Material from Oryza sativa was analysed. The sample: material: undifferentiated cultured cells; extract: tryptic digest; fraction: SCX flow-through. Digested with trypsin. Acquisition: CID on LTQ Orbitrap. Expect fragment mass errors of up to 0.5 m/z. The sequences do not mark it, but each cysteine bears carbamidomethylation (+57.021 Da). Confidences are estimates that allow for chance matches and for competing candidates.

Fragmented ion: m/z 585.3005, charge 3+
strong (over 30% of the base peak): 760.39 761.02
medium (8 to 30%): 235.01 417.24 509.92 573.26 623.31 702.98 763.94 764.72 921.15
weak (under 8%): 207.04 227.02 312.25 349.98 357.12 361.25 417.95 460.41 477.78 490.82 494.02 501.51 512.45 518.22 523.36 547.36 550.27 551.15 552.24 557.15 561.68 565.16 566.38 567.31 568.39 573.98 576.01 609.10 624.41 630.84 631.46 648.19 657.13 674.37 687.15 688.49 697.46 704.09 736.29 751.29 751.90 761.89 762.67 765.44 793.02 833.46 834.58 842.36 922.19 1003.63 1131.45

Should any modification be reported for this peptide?
No reportable modification.

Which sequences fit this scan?
AYDGSDPSKPIYVSVR (90%)

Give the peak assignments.
207.04 a(2) | 235.01 b(2) | 349.98 b(3) | 361.25 y(3) | 417.24 y(7)²⁺ | 460.41 y(4) | 509.92 b(10)²⁺ | 566.38 b(11)²⁺ | 573.26 y(10)²⁺ | 609.10 b(6) | 623.31 y(5) | 624.41 y(5) 13C | 630.84 y(11)²⁺ | 674.37 y(12)²⁺ | 702.98 y(13)²⁺ | 736.29 y(6) | 760.39 y(14)²⁺ | 833.46 y(7) | 834.58 y(7) 13C | 921.15 b(9) | 922.19 b(9) 13C

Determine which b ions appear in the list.
b2, b3, b6, b9, b10 and b11.

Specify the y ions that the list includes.
y3, y4, y5, y6, y7, y10, y11, y12, y13 and y14.

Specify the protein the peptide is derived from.
Cytochrome b5 heme-binding domain-containing protein (OsJ_08695, B9F3Z5), residues 12 to 27 (not unique: other genes encoding it, 1).